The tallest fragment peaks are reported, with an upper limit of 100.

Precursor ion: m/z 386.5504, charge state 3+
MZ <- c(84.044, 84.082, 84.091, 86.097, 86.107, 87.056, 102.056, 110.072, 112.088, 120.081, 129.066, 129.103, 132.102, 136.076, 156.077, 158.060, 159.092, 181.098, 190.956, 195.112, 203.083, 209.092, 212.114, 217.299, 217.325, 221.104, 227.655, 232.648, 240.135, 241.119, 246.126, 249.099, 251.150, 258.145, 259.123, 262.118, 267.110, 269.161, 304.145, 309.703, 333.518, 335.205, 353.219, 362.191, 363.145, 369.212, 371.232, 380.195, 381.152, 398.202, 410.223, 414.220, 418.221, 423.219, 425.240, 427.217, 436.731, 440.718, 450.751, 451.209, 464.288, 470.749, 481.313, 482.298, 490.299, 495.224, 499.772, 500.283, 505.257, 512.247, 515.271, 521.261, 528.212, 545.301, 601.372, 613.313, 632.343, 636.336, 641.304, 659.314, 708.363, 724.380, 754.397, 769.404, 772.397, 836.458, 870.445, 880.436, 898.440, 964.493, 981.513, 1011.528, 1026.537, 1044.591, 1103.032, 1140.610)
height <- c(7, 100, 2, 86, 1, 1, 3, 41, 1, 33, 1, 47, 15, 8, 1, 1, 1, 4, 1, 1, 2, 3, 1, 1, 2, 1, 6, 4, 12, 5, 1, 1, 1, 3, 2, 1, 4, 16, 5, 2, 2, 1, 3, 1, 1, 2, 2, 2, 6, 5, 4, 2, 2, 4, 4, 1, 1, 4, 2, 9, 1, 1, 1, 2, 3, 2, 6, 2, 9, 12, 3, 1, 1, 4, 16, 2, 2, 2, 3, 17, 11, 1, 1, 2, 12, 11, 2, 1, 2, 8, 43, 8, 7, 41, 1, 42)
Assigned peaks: 132.102 y1 +I; 269.161 y2 +H; 398.202 y3 +E; 512.247 y4 +N; 659.314 y5 +F; 772.397 y6 +L; 450.751 y7++ +K; 515.271 y8++ +E; 258.145 b2 +KE; 1026.537 b8; 251.150 y2-H2O; 380.195 y3-H2O; 495.224 y4-NH3; 641.304 y5-H2O; 754.397 y6-H2O; 1011.528 y8-H2O; 240.135 b2-H2O; 241.119 b2-NH3; 369.212 b3-NH3; 481.313 b4-H2O; 482.298 b4-NH3; 436.731 b7-NH3++; 505.257 b8-NH3++; 353.219 int EKL-H2O; 371.232 int EKL; 381.152 int NEH; 84.044 immonium E-H2O; 84.082 immonium K-NH3; 86.097 immonium L/I; 87.056 immonium N; 102.056 immonium E; 110.072 immonium H; 120.081 immonium F
Sequence: KEKLFNEHI, confident, 99%
Mods: none
Precursor error: +4.6 ppm
Explained intensity: 55%
From protein: Transcription elongation regulator 1 (TCERG1, O14776)
Protein positions: 942-950
Taxon: Homo sapiens

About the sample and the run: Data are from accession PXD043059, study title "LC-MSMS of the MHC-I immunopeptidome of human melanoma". Species of origin: Homo sapiens. Sample conditions: extract: MHC class I immunoprecipitated peptides. The spectra come from peptides that were not subjected to protease digestion. Note that the instrument was orbitrap.